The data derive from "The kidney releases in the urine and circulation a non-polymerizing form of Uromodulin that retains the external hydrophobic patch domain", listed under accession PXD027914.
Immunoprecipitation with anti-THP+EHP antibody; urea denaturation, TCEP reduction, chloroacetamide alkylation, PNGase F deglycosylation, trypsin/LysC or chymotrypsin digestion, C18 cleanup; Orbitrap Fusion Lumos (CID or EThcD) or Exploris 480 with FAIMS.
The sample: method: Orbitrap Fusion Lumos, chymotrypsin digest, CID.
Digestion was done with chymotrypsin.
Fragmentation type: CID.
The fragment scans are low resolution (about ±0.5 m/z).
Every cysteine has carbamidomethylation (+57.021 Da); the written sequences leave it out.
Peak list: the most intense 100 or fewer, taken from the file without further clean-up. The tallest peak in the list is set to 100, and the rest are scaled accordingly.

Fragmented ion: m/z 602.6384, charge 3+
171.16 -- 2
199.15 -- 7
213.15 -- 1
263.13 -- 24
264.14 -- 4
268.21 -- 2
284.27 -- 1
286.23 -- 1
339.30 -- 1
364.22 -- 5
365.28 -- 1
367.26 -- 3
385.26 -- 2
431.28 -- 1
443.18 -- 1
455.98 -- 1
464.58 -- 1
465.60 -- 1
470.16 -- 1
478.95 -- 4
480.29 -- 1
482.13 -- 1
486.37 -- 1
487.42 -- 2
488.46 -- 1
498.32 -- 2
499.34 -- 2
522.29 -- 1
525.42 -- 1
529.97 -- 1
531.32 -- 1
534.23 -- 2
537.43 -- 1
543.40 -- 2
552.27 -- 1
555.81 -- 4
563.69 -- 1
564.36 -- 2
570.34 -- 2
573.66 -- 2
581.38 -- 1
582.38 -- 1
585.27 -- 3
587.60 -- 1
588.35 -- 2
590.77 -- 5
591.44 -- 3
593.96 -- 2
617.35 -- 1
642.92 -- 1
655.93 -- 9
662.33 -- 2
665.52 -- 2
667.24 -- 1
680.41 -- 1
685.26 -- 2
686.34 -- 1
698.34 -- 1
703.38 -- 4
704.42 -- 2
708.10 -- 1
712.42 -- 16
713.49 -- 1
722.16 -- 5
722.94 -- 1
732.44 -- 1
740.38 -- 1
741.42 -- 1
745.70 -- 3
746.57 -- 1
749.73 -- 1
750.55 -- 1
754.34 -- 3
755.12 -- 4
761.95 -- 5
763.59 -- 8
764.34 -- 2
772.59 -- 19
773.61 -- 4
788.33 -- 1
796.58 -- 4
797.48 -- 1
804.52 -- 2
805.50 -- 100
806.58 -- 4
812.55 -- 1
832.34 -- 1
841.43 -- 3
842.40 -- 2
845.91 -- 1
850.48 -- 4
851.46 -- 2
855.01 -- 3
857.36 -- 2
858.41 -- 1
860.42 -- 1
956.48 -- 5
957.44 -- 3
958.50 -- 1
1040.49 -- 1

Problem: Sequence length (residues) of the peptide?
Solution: 18 residues long.

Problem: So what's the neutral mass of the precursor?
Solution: By the relation M = (m/z − 1.00728) × 3, M is 1804.893 Da.

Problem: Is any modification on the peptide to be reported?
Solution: No modification to report.

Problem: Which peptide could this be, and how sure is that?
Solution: {"VLATTGCPGVSTQGLTPF": 0.90}

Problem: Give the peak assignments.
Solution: y2 = 263.13; y3 = 364.22; y8 = 850.48; b7 = 703.38; b10 = 956.48; b10 2+ = 478.95; b14 2+ = 665.52; b16 2+ = 772.59; b4-H2O = 367.26; b16-H2O 2+ or y7 = 763.59; y3 iso1 = 365.28; b7 iso1 = 704.42; y8 iso1 = 851.46; b10 iso1 = 957.44

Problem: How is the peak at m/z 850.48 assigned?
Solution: m/z 850.48 is assigned as y8, that is, the last 8 residues (STQGLTPF), charge 1+.

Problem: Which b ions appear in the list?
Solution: b7, b10, b14 and b16.